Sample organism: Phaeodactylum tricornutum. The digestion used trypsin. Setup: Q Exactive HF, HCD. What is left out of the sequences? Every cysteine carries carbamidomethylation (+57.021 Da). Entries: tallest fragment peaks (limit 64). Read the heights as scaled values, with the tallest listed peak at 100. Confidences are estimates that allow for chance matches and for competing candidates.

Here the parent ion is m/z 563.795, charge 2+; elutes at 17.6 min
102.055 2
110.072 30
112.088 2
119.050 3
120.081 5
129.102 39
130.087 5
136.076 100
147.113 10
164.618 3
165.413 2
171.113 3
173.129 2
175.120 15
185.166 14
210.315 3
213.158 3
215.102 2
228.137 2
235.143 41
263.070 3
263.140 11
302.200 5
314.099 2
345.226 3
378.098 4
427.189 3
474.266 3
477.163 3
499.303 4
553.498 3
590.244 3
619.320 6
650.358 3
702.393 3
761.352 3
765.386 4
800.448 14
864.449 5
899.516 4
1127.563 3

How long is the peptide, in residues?
Peptide length = 9 residues.

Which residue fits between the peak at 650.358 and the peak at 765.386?
The peaks are 115.028 apart, matching aspartate (D) with residue mass 115.027.

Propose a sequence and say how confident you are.
1) YVVDM(+15.99)DLKK (98%)

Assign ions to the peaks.
129.10 (y1-H2O), 130.09 (y1-NH3), 136.08 (imm. Y), 147.11 (y1), 215.10 (internal-VD), 235.14 (a2), 263.07 (internal-DM(+15.99)), 263.14 (b2), 378.10 (internal-DM(+15.99)D), 477.16 (internal-VDM(+15.99)D), 650.36 (y5), 765.39 (y6), 800.45 (y7-CH4SO), 864.45 (y7), 899.52 (y8-CH4SO)

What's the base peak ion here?
m/z: 136.076 | Ion: imm. Y | Description: the immonium ion of tyrosine

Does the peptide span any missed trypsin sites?
Missed after K8; count 1.

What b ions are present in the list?
b2.

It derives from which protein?
KOW domain-containing protein (PHATRDRAFT_17846, B7FQQ4), residues 85 to 93.